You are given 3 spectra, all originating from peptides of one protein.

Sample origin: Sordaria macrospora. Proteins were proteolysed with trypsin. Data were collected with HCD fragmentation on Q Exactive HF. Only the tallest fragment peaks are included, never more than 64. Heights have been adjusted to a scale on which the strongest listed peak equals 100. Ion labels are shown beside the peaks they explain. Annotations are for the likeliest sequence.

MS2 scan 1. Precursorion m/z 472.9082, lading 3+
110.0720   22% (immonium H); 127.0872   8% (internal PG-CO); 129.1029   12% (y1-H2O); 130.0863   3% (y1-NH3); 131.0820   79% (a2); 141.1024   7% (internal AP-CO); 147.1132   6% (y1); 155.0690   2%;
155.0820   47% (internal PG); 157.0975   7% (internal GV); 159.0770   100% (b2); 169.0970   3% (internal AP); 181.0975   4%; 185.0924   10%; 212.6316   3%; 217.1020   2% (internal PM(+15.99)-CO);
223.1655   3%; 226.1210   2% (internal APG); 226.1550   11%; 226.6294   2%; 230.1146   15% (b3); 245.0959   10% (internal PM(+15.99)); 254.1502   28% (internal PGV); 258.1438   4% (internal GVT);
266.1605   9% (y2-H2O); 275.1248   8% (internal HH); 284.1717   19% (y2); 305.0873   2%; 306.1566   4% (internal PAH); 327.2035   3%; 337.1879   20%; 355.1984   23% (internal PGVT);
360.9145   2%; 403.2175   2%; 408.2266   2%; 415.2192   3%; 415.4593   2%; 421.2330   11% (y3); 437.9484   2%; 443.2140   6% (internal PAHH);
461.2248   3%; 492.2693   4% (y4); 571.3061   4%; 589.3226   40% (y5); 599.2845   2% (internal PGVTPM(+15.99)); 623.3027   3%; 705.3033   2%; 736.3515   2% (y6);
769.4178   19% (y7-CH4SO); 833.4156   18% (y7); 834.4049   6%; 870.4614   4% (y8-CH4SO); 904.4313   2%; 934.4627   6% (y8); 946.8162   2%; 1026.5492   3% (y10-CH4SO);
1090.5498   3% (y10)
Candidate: SAAPGVTPM(+15.99)PAHHK 99%

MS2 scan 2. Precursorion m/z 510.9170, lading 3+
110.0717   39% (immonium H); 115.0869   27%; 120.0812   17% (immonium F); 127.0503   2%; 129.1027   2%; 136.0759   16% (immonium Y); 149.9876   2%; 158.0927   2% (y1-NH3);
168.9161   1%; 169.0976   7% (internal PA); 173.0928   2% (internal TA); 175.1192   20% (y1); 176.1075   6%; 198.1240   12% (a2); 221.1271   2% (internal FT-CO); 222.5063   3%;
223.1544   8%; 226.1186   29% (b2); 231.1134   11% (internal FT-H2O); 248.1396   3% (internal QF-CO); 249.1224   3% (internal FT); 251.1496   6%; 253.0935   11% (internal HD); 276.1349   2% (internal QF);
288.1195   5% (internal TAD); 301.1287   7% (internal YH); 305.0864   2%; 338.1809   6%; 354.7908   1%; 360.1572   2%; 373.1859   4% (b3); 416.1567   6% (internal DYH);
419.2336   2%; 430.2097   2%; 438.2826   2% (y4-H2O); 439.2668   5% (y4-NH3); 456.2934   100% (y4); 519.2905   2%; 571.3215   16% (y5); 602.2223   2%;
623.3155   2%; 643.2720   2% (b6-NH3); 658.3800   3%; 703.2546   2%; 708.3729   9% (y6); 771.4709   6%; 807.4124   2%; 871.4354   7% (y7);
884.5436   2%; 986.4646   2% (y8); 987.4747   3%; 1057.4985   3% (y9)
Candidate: PQFTADYHDPALR 99%

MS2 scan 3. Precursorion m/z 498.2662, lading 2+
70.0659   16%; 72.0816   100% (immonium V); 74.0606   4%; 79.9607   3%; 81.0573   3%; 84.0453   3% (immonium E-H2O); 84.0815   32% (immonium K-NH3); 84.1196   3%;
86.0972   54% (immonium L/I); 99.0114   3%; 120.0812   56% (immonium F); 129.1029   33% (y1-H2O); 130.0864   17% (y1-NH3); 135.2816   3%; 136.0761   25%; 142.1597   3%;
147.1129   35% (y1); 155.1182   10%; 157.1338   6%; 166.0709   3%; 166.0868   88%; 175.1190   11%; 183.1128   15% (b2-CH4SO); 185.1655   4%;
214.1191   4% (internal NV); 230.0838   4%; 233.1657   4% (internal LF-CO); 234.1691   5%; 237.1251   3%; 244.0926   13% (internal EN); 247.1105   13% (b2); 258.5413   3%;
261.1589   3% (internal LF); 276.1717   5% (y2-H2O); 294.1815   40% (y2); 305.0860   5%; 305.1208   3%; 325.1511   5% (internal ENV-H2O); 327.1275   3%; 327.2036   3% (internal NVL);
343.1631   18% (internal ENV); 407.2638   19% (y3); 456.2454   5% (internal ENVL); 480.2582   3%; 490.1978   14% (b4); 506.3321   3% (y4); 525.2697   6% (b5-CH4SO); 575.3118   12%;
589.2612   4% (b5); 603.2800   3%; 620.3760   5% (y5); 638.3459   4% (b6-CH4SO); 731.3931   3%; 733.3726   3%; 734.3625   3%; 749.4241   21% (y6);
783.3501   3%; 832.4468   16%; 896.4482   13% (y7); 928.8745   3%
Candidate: VM(+15.99)ENVLFK 99%

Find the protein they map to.
2-methylcitrate dehydratase (SMACR_01359, A0A8S8ZW27).

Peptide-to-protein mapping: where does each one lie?
SAAPGVTPMPAHHK (66-79), VMENVLFK (350-357), PQFTADYHDPALR (465-477).

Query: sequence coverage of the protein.
The covered part amounts to 35 of 566 residues (6%).